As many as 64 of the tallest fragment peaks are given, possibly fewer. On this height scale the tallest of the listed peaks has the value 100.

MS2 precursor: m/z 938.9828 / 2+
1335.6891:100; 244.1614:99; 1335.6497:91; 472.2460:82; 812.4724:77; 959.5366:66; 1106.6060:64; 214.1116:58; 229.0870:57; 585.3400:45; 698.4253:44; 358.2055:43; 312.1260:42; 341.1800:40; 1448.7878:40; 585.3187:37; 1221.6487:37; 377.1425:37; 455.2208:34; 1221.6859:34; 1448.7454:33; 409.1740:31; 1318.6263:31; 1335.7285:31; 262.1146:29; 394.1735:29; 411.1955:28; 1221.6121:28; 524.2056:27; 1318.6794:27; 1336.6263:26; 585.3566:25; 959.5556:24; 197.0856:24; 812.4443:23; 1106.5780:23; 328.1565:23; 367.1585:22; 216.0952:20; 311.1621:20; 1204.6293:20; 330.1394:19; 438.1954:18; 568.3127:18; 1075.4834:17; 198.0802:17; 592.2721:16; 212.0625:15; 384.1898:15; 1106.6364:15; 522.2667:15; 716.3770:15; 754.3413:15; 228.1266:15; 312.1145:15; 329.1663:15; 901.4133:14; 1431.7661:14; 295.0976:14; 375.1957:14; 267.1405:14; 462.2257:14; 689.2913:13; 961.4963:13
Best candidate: VNNTLNDFFNLLNNPK (confident)
Elemental formula: C84H129N23O26 | Mass error: +1.7 ppm | Matched intensity: 63% | Cleavages seen: 13 of 15 | Order not shown by the fragments: V1-N2, P15-K16
Assigned peaks: 244.1614 y2; 358.2055 y3; 472.2460 y4; 585.3400 y5; 698.4253 y6; 812.4724 y7; 959.5366 y8; 1106.6060 y9; 1221.6121 y10; 1335.6497 y11; 1448.7454 y12; 214.1116 b2; 328.1565 b3; 341.1800 y3-NH3; 455.2208 y4-NH3; 568.3127 y5-NH3; 1204.6293 y10-NH3; 1318.6263 y11-NH3; 1431.7661 y12-NH3; 716.3770 y12-NH3++; 197.0856 b2-NH3; 411.1955 b4-H2O; 754.3413 b7-NH3; 901.4133 b8-NH3; 216.0952 internal-NT; 229.0870 internal-NN; 262.1146 internal-FN; 312.1260 internal-NNT-H2O; 330.1394 internal-NNT; 375.1957 internal-FNL; 377.1425 internal-NDF; 522.2667 internal-FFNL; 524.2056 internal-NDFF

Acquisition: The sample: organism: Helicobacter pylori. The enzyme used for digestion was trypsin.